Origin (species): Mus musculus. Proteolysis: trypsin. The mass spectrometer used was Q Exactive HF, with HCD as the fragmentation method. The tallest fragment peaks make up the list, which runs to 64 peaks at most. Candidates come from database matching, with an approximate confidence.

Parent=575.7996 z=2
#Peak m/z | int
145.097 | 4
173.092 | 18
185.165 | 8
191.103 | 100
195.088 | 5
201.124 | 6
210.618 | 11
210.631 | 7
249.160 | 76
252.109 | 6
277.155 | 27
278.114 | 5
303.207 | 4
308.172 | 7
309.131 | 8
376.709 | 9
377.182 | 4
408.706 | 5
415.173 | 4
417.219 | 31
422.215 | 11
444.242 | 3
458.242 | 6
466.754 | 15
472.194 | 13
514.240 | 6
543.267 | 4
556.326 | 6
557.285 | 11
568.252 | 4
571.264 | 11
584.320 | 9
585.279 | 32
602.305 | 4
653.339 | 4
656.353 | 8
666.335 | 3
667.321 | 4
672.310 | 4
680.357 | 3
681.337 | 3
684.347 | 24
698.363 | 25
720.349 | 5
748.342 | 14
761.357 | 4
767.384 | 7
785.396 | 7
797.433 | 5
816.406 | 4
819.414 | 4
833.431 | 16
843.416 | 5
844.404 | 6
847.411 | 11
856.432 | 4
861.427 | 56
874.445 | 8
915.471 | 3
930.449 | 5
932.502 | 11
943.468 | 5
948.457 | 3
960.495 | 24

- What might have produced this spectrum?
  LYLGHNYVTA
Est. probability: 99%

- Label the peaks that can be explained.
  173.092: y2-H2O
191.103: y2
195.088: internal GH
201.124: internal VT
249.160: a2
252.109: internal HN
277.155: b2
278.114: internal NY
308.172: internal LGH
309.131: internal GHN
377.182: internal NYV
415.173: internal HNY
422.215: b7-H2O(2+)
472.194: internal GHNY
514.240: internal HNYV
556.326: a5
584.320: b5
680.357: b6-H2O
681.337: b6-NH3
698.363: b6
761.357: y7
833.431: a7
843.416: b7-H2O
844.404: b7-NH3
856.432: y8-H2O
861.427: b7
874.445: y8
932.502: a8
943.468: b8-NH3
960.495: b8

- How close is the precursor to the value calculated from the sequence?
  From the calculated m/z, 575.7982, an error of +2.4 ppm follows.

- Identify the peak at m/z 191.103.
  The m/z 191.103 peak is y2, meaning the last 2 residues (TA), charge 1+.